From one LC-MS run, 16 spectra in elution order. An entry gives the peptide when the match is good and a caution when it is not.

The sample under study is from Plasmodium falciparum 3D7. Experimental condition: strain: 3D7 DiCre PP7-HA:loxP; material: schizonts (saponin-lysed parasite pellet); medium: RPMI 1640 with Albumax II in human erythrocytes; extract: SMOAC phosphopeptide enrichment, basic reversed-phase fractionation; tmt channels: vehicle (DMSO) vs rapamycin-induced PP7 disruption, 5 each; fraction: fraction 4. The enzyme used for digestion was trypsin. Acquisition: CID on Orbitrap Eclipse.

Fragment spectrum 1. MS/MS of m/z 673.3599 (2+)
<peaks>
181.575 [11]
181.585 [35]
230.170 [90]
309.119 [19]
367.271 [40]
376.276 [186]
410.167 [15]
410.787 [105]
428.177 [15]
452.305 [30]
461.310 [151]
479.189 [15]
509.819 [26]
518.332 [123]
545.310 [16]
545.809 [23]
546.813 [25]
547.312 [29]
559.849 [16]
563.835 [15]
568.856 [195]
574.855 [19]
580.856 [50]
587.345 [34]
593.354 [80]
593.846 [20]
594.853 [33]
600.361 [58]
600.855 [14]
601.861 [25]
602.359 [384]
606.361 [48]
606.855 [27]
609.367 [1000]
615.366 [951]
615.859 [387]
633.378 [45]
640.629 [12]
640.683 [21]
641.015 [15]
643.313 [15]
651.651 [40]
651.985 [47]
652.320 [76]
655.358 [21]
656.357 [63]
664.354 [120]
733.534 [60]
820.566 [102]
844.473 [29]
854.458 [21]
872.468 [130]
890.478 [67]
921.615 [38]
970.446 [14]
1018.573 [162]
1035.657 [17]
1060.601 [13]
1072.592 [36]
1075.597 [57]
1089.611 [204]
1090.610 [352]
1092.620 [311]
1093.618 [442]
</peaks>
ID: [Acetyl]-S[Phospho]TNTSK[TMT6plex]K[TMT6plex]
Confidence: 0.80
Close rivals: [Acetyl]-ST[Phospho]NTSK[TMT6plex]K[TMT6plex] [0.20]
Fragment annotation for the leading candidate:
376.276,y1
733.534,y2
820.566,y3
921.615,y4
461.310,y4²⁺
1035.657,y5
518.332,y5²⁺
568.856,y6²⁺
970.446,b6
452.305,y4-H2O²⁺
509.819,y5-NH3²⁺
559.849,y6-H2O²⁺
428.177,b4-H3PO4
872.468,b6-H3PO4
664.354,precursor-H2O²⁺
230.170,tag ion

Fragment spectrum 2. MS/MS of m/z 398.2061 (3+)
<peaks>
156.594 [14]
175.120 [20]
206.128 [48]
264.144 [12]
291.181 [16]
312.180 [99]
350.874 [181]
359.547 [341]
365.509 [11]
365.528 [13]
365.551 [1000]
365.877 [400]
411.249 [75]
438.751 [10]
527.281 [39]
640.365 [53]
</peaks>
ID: [TMT6plex]-NTS[Phospho]GLVHR
Confidence: 0.70
Close rivals: [TMT6plex]-NT[Phospho]SGLVHR [0.30]
Fragment annotation for the leading candidate:
175.120,y1
312.180,y2
156.594,y2²⁺
411.249,y3
206.128,y3²⁺
291.181,y5²⁺
365.551,precursor-H3PO4³⁺

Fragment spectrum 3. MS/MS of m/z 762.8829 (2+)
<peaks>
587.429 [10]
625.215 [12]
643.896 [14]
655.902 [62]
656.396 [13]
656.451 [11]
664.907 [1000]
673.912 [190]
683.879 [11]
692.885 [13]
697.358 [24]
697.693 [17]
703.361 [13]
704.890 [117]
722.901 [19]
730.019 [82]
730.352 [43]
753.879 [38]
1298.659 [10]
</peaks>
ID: [TMT6plex]-K[TMT6plex]S[Phospho]SQTIS[Phospho]R
Confidence: 0.40
Close rivals: [TMT6plex]-K[TMT6plex]S[Phospho]S[Phospho]QTISR [0.25]; [TMT6plex]-K[TMT6plex]S[Phospho]SQT[Phospho]ISR [0.10]; [TMT6plex]-K[TMT6plex]SS[Phospho]QTIS[Phospho]R [0.10]
Fragment annotation for the leading candidate:
587.429,b1
656.451,b2-H3PO4
753.879,precursor-H2O²⁺

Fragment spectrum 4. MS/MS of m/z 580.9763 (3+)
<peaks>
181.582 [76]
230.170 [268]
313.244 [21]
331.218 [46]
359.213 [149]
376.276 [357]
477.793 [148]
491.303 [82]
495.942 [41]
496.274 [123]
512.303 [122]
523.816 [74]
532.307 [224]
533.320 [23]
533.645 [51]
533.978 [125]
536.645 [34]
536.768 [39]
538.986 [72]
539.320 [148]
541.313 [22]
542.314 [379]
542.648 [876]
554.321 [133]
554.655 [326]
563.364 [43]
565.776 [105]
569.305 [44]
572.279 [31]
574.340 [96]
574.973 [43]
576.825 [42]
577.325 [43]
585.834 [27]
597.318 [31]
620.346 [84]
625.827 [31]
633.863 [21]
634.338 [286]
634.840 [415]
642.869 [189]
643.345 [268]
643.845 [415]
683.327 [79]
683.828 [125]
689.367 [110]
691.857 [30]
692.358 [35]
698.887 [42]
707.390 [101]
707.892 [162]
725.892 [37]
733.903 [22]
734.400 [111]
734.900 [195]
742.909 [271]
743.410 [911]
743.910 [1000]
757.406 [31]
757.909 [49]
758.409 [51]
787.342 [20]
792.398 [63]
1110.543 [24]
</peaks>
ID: [TMT6plex]-EHTK[TMT6plex]S[Phospho]EDK[TMT6plex]
Confidence: 0.99
Mass error: +0.4 ppm | Stretches of unproven order: none
Fragment annotation:
376.276,y1
491.303,y2
620.346,y3
787.342,y4
691.857,y7²⁺
359.213,b1
496.274,b2
597.318,b3
477.793,b4²⁺
683.327,b7²⁺
689.367,y4-H3PO4
523.816,y5-H3PO4²⁺
574.340,y6-H3PO4²⁺
642.869,y7-H3PO4²⁺
512.303,b5-H3PO4²⁺
576.825,b6-H3PO4²⁺
634.338,b7-H3PO4²⁺
331.218,a1
574.973,precursor-H2O³⁺
230.170,tag ion
577.325,b6-H3PO4²⁺ 13C
634.840,b7-H3PO4²⁺ 13C
683.828,b7²⁺ 13C
692.358,y7²⁺ 13C

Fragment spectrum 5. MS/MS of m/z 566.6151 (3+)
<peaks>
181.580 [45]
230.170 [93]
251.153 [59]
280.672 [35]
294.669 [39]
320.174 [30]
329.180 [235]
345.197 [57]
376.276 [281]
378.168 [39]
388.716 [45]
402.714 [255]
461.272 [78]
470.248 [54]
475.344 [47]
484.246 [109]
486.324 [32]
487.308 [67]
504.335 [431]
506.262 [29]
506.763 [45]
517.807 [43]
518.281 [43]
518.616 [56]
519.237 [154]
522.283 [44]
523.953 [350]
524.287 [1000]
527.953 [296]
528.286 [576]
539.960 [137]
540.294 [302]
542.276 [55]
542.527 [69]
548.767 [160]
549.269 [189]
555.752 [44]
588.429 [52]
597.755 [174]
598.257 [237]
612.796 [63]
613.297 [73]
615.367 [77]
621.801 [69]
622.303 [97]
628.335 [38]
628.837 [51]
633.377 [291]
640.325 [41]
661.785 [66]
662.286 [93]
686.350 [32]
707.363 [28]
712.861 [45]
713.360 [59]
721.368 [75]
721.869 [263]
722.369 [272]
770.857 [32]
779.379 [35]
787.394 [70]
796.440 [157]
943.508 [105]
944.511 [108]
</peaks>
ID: [TMT6plex]-DRSS[Phospho]FYEQK[TMT6plex]
Confidence: 0.90
Close rivals: [TMT6plex]-DRS[Phospho]SFYEQK[TMT6plex] [0.10]
Mass error: +0.4 ppm | Stretches of unproven order: none
Fragment annotation for the leading candidate:
376.276,y1
504.335,y2
633.377,y3
796.440,y4
943.508,y5
555.752,y6²⁺
345.197,b1
251.153,b2²⁺
294.669,b3²⁺
378.168,b4²⁺
597.755,b7²⁺
661.785,b8²⁺
486.324,y2-H2O
487.308,y2-NH3
615.367,y3-H2O
506.763,y6-H3PO4²⁺
628.335,y8-H3PO4²⁺
329.180,b4-H3PO4²⁺
402.714,b5-H3PO4²⁺
484.246,b6-H3PO4²⁺
548.767,b7-H3PO4²⁺
612.796,b8-H3PO4²⁺
230.170,tag ion
549.269,b7-H3PO4²⁺ 13C
598.257,b7²⁺ 13C
613.297,b8-H3PO4²⁺ 13C
628.837,y8-H3PO4²⁺ 13C
662.286,b8²⁺ 13C
944.511,y5 13C

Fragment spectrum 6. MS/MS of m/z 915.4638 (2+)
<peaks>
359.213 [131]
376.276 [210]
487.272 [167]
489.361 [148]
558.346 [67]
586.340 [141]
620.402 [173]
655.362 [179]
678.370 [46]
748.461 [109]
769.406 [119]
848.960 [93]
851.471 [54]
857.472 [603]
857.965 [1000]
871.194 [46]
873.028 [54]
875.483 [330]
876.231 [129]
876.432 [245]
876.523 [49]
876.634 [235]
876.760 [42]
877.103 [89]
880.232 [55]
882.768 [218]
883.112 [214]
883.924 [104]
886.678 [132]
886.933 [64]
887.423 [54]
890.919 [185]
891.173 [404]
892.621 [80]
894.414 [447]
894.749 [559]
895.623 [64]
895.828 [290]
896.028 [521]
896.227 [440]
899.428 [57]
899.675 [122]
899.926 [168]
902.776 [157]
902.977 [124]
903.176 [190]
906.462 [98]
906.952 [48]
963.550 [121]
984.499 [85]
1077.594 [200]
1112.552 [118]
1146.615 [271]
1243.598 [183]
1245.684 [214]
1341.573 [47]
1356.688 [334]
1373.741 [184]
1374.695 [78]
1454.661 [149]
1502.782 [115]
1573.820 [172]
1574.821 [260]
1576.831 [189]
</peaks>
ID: [TMT6plex]-EQVS[Phospho]NSQQMLK[TMT6plex]
Confidence: 0.99
Mass error: -1.6 ppm | Stretches of unproven order: none
Fragment annotation:
376.276,y1
489.361,y2
620.402,y3
748.461,y4
876.523,y5
963.550,y6
1077.594,y7
359.213,b1
487.272,b2
586.340,b3
1341.573,b9
1454.661,b10
1146.615,y8-H3PO4
1245.684,y9-H3PO4
1373.741,y10-H3PO4
655.362,b4-H3PO4
769.406,b5-H3PO4
984.499,b7-H3PO4
1112.552,b8-H3PO4
1243.598,b9-H3PO4
1356.688,b10-H3PO4
558.346,a3
906.462,precursor-H2O²⁺
906.952,precursor-NH3²⁺

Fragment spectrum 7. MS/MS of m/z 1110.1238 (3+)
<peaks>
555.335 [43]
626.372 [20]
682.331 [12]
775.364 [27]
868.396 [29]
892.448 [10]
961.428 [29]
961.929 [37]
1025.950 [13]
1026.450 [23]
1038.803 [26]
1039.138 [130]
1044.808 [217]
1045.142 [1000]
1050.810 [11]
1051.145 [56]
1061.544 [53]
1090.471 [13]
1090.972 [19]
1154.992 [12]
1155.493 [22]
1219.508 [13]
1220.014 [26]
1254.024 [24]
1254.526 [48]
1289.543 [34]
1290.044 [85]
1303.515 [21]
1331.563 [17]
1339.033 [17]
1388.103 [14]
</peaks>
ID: [TMT6plex]-EIT[Phospho]AS[Phospho]EEEEGEGEGEREGEEEEEK[TMT6plex]
Confidence: 0.90
Mass error: +0.4 ppm | Stretches of unproven order: E1-S5, G10-E11, G12-E13, G14-E15, R16-E19, E20-K24
Fragment annotation:
892.448,y5
682.331,y9²⁺
775.364,y11²⁺
868.396,y13²⁺
961.428,y15²⁺
1025.950,y16²⁺
1090.471,y17²⁺
1154.992,y18²⁺
1219.508,y19²⁺
1254.024,y20-H3PO4²⁺
1289.543,y21-H3PO4²⁺
555.335,b3-H3PO4
626.372,b4-H3PO4
961.929,y15²⁺ 13C
1026.450,y16²⁺ 13C
1090.972,y17²⁺ 13C
1155.493,y18²⁺ 13C
1220.014,y19²⁺ 13C
1254.526,y20-H3PO4²⁺ 13C
1290.044,y21-H3PO4²⁺ 13C

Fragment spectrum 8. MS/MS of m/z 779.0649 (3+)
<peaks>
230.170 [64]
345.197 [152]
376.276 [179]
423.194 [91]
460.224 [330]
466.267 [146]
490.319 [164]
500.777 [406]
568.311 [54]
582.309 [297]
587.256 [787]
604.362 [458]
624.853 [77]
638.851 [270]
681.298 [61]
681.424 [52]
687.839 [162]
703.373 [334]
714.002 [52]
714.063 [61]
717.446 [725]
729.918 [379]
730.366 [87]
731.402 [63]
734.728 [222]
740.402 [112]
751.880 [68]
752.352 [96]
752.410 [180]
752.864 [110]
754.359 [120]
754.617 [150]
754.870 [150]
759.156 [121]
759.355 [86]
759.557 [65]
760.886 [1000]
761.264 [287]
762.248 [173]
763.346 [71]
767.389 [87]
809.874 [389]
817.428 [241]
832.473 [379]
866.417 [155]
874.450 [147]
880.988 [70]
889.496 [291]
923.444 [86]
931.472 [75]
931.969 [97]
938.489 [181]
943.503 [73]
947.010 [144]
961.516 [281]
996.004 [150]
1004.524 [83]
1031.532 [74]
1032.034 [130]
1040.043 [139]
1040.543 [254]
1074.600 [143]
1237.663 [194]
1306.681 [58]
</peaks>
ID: [TMT6plex]-DDK[TMT6plex]NS[Phospho]YLEDINNK[TMT6plex]
Confidence: 0.99
Mass error: +0.7 ppm | Stretches of unproven order: K3-N4
Fragment annotation:
376.276,y1
490.319,y2
604.362,y3
717.446,y4
832.473,y5
961.516,y6
1074.600,y7
1237.663,y8
938.489,y11²⁺
996.004,y12²⁺
345.197,b1
460.224,b2
466.267,b4²⁺
687.839,b7²⁺
809.874,b9²⁺
866.417,b10²⁺
923.444,b11²⁺
943.503,y6-H2O
1306.681,y9-H3PO4
889.496,y11-H3PO4²⁺
947.010,y12-H3PO4²⁺
500.777,b5-H3PO4²⁺
582.309,b6-H3PO4²⁺
638.851,b7-H3PO4²⁺
703.373,b8-H3PO4²⁺
760.886,b9-H3PO4²⁺
817.428,b10-H3PO4²⁺
874.450,b11-H3PO4²⁺
931.472,b12-H3PO4²⁺
230.170,tag ion
931.969,b12-H3PO4²⁺ 13C

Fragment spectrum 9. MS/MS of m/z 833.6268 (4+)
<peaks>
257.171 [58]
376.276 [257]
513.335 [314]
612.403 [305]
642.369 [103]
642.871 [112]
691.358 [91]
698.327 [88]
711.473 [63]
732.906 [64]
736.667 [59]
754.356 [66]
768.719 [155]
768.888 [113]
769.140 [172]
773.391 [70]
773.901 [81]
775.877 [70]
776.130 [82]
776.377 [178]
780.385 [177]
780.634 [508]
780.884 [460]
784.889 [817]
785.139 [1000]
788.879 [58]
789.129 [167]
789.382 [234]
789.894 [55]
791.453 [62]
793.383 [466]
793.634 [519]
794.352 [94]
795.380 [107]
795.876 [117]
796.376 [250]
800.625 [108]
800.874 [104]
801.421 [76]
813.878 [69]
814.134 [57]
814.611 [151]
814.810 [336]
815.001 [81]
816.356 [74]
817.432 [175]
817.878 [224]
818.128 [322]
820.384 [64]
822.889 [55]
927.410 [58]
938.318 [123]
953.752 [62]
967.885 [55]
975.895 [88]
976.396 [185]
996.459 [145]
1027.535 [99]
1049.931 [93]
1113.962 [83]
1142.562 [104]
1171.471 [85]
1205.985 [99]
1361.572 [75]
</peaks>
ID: [TMT6plex]-IINNNNDDHNNT[Phospho]M[Oxidation]DFQDS[Phospho]LVVHK[TMT6plex]
Confidence: 0.90
Mass error: -0.1 ppm | Stretches of unproven order: I1-D7, H9-N11, T12-D14, F15-L19
Fragment annotation:
376.276,y1
513.335,y2
257.171,y2²⁺
612.403,y3
711.473,y4
691.358,y9²⁺
1027.535,b7
1142.562,b8
754.356,b11²⁺
975.895,b14²⁺
642.369,y9-H3PO4²⁺
813.878,y11-NH3²⁺
795.876,b12-H3PO4²⁺
642.871,y9-H3PO4²⁺ 13C
976.396,b14²⁺ 13C

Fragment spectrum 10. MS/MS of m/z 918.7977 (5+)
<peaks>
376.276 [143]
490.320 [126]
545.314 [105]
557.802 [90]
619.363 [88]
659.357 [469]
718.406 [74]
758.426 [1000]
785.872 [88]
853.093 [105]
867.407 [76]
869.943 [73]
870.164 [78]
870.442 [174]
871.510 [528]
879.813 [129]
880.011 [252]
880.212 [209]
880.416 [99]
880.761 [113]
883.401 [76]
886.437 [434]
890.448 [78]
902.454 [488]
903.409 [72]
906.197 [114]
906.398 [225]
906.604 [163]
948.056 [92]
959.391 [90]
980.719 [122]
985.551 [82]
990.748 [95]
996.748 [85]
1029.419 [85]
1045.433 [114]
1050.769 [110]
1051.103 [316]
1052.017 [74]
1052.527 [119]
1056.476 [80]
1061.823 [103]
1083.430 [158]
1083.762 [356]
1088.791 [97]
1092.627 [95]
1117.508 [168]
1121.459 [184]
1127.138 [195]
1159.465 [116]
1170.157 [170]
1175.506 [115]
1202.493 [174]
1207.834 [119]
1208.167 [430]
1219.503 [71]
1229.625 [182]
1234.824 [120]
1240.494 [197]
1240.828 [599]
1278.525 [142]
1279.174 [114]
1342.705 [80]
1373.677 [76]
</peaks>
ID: [TMT6plex]-SLDNVINEDIYEQQNS[Phospho]HETETERDDLQT[Phospho]M[Oxidation]QDYRR
Confidence: 0.15
Close rivals: [TMT6plex]-SLDNVINEDIYEQQNS[Phospho]HETET[Phospho]ERDDLQTM[Oxidation]QDYRR [0.10]; [TMT6plex]-SLDNVINEDIYEQQNS[Phospho]HET[Phospho]ETERDDLQTM[Oxidation]QDYRR [0.10]; [TMT6plex]-SLDNVINEDIYEQQNS[Phospho]HETETERDDLQTM[Oxidation]QDY[Phospho]RR [0.05]
Fragment annotation for the leading candidate:
1083.430,y24³⁺
1159.465,y26³⁺
1240.494,y28³⁺
545.314,b3
659.357,b4
758.426,b5
871.510,b6
985.551,b7
1229.625,b9
1342.705,b10
1083.762,y24³⁺ 13C
1240.828,y28³⁺ 13C

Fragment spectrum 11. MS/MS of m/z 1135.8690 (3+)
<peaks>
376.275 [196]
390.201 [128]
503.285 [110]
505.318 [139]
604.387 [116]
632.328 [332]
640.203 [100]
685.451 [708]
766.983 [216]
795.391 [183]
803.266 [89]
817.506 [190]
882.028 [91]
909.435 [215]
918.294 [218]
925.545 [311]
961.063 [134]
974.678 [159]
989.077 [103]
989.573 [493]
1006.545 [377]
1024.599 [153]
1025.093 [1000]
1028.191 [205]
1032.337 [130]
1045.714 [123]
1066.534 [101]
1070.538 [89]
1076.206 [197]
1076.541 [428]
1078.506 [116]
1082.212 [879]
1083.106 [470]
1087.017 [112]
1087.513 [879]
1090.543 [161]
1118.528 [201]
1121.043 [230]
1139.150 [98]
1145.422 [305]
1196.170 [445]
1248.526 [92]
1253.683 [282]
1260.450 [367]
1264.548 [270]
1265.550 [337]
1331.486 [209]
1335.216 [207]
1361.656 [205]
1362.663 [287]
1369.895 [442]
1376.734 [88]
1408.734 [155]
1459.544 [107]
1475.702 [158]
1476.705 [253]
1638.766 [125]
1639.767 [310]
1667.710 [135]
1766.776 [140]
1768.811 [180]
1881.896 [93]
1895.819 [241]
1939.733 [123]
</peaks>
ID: [Acetyl]-S[Phospho]DHEM[Oxidation]YDNIDAGASQTYPVQAGAIK[TMT6plex]K[TMT6plex]
Confidence: 0.99
Mass error: -4.4 ppm | Stretches of unproven order: S1-D10, G12-Q15, P18-Q20, G22-K25
Fragment annotation:
376.275,y1
974.678,y5
1045.714,y6
1369.895,y9
685.451,y9²⁺
766.983,y10²⁺
817.506,y11²⁺
989.077,y15²⁺
1024.599,y16²⁺
640.203,b5-H3PO4
803.266,b6-H3PO4
918.294,b7-H3PO4
1032.337,b8-H3PO4
1145.422,b9-H3PO4
1260.450,b10-H3PO4
1331.486,b11-H3PO4
1459.544,b13-H3PO4

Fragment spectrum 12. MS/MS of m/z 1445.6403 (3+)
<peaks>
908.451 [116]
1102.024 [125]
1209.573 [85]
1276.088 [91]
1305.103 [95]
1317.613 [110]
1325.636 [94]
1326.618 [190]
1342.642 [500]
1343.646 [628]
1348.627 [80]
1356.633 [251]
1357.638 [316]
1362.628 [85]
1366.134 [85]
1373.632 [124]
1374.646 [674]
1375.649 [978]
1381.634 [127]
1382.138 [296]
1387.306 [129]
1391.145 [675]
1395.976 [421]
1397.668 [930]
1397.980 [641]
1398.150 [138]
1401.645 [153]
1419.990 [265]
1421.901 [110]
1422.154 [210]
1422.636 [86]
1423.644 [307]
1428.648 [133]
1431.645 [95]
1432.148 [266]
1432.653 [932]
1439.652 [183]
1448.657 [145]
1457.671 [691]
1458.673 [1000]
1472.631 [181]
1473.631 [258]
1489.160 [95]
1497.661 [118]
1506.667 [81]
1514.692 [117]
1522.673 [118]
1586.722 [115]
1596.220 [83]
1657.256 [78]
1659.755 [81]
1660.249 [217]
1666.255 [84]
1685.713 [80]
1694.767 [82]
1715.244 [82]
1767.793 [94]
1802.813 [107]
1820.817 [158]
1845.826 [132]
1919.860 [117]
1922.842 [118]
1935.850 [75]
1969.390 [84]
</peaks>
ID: [Acetyl]-SNIHTLAEYRDDYAENTPFNRTPDYYQSQS[Phospho]SFVQR
Confidence: 0.20
Close rivals: [Acetyl]-SNIHTLAEYRDDYAENTPFNRTPDYYQSQSS[Phospho]FVQR [0.20]; [Acetyl]-SNIHTLAEYRDDYAENTPFNRTPDYYQS[Phospho]QSSFVQR [0.15]
Fragment annotation for the leading candidate:
1472.631,y11
1439.652,y23²⁺
908.451,b8
1342.642,b11
1457.671,b12
1820.817,b15
1374.646,b23²⁺
1432.148,b24²⁺
1586.722,y13-H3PO4
1325.636,b11-NH3
1802.813,b15-H2O
1317.613,b22-NH3²⁺
1366.134,b23-NH3²⁺
1423.644,b24-NH3²⁺
1343.646,b11 13C
1458.673,b12 13C
1473.631,y11 13C

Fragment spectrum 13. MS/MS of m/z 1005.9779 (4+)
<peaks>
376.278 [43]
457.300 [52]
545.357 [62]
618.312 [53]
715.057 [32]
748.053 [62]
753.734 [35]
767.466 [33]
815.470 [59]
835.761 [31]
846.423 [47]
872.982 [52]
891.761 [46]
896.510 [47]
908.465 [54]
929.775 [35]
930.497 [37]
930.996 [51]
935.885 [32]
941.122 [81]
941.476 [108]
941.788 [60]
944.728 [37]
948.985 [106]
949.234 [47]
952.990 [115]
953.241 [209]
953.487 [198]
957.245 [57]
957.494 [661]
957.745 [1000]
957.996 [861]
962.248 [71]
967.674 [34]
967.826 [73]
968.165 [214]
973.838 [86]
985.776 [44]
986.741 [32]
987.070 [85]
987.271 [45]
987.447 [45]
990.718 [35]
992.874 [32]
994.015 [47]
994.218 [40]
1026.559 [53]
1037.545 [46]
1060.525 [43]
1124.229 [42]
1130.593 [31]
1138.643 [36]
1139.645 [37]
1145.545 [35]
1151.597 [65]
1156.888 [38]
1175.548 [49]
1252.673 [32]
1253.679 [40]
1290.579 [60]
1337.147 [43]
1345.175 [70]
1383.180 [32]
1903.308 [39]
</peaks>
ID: [TMT6plex]-NIPNVEEINS[Phospho]MDDVEENINEK[TMT6plex]NS[Phospho]NERK[TMT6plex]
Confidence: 0.60
Fragment annotation:
376.278,y1
457.300,b2
767.466,b5
896.510,b6
1138.643,b8
1252.673,b9
1139.645,b8 13C
1253.679,b9 13C

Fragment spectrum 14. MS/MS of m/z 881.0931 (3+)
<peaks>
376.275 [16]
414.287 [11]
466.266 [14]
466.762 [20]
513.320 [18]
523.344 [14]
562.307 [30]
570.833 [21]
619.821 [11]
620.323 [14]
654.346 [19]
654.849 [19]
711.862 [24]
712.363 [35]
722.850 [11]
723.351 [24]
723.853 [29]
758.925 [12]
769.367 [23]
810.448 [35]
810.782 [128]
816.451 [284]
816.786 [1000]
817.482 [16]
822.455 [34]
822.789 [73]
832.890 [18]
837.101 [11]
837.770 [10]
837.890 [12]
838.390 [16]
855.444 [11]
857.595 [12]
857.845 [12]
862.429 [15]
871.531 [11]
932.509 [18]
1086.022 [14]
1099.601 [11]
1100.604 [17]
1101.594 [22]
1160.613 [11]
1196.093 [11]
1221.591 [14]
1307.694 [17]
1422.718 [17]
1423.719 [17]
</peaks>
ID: [TMT6plex]-K[TMT6plex]NDDEEAS[Phospho]DGGDFTVFK[TMT6plex]
Confidence: 0.90
Mass error: +0.4 ppm | Stretches of unproven order: K1-D4, E5-D9, G10-V15
Fragment annotation:
376.275,y1
523.344,y2
1099.601,y8
466.266,b4²⁺
722.850,b9-H3PO4²⁺

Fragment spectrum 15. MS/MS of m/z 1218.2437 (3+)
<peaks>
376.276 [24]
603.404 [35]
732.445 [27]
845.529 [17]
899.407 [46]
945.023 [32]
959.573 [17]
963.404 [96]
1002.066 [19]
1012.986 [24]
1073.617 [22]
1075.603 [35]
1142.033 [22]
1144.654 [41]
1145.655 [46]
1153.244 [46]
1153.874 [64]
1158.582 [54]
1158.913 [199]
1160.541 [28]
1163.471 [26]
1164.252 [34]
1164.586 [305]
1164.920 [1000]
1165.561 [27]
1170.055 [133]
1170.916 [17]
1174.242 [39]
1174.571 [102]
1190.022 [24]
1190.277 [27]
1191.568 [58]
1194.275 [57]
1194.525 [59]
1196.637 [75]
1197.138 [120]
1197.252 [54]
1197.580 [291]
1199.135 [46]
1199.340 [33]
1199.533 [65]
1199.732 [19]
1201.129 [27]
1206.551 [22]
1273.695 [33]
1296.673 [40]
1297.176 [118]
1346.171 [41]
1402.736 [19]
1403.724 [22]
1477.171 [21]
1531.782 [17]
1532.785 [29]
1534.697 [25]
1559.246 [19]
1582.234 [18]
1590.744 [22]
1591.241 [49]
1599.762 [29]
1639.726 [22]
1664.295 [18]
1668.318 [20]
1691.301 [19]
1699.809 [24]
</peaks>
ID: [TMT6plex]-ENNNM[Oxidation]DMS[Phospho]NEFIK[TMT6plex]EEEANNIENIK[TMT6plex]
Confidence: 0.90
Mass error: +1.4 ppm | Stretches of unproven order: E1-N2, N3-D6, M7-S8, N9-I12, N22-I23
Fragment annotation:
376.276,y1
603.404,y3
732.445,y4
845.529,y5
959.573,y6
1073.617,y7
1144.654,y8
1273.695,y9
1402.736,y10
1531.782,y11
945.023,y12²⁺
1196.637,y16²⁺
1590.744,y22²⁺
963.404,b6
1296.673,y18-H3PO4²⁺
1582.234,y22-NH3²⁺
899.407,b6-CH4SO
1163.471,b8-H3PO4
1145.655,y8 13C
1197.138,y16²⁺ 13C
1297.176,y18-H3PO4²⁺ 13C
1532.785,y11 13C
1591.241,y22²⁺ 13C

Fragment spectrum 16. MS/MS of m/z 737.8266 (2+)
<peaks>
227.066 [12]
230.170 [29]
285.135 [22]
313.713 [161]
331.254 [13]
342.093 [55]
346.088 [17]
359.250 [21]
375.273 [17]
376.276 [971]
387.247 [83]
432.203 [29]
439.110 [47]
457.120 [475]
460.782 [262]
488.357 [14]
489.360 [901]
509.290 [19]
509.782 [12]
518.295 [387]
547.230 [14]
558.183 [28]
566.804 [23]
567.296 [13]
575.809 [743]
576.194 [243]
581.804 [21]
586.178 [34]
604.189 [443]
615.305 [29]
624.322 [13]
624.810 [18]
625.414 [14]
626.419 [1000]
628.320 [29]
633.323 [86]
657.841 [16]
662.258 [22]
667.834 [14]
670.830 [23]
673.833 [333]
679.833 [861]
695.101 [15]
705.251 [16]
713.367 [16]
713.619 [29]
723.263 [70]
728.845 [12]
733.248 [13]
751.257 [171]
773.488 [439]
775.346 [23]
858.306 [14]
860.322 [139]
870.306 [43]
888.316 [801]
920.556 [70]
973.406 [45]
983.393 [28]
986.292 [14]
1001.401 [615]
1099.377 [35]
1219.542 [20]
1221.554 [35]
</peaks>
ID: [Acetyl]-S[Phospho]DDDFFHIK[TMT6plex]
Confidence: 0.99
Mass error: +0.4 ppm | Stretches of unproven order: none
Fragment annotation:
376.276,y1
489.360,y2
626.419,y3
773.488,y4
387.247,y4²⁺
920.556,y5
460.782,y5²⁺
518.295,y6²⁺
575.809,y7²⁺
633.323,y8²⁺
986.292,b7
1099.377,b8
359.250,y1-NH3
509.290,y6-H2O²⁺
509.782,y6-NH3²⁺
566.804,y7-H2O²⁺
567.296,y7-NH3²⁺
624.322,y8-H2O²⁺
624.810,y8-NH3²⁺
227.066,b2-H3PO4
342.093,b3-H3PO4
457.120,b4-H3PO4
604.189,b5-H3PO4
751.257,b6-H3PO4
888.316,b7-H3PO4
1001.401,b8-H3PO4
285.135,internal-FH
346.088,internal-DDD
432.203,internal-FFH
547.230,internal-DFFH
230.170,tag ion